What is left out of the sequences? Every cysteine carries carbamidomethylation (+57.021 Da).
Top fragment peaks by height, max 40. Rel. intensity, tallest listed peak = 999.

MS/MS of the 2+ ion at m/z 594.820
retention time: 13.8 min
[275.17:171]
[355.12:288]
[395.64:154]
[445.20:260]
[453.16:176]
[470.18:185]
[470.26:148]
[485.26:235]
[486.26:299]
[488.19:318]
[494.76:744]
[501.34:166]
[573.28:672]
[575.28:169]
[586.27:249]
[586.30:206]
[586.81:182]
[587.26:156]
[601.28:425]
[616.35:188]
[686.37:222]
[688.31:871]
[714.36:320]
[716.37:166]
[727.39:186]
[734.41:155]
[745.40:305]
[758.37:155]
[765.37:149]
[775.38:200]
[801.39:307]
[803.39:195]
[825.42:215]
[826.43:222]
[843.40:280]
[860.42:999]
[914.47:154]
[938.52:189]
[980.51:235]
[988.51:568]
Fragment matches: {"275.17": "y2", "501.34": "y4", "616.35": "y5", "745.40": "y6", "860.42": "y7", "988.51": "y8", "494.76": "y8 2+", "573.28": "b5", "688.31": "b6", "801.39": "b7", "914.47": "b8", "727.39": "y6-H2O", "843.40": "y7-NH3", "486.26": "y8-NH3 2+", "470.26": "internal DILQ"}
Possible sequences: {"SLKDEDILQK": 0.99}
Molecular formula: C51H89N13O19 | Intensity explained: 53%

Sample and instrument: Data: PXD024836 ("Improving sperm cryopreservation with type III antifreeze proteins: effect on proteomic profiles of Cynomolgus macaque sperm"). Recorded for this sample: organism: Macaca fascicularis; material: sperm. Digestion was done with trypsin. The mass spectrometer was timsTOF Pro.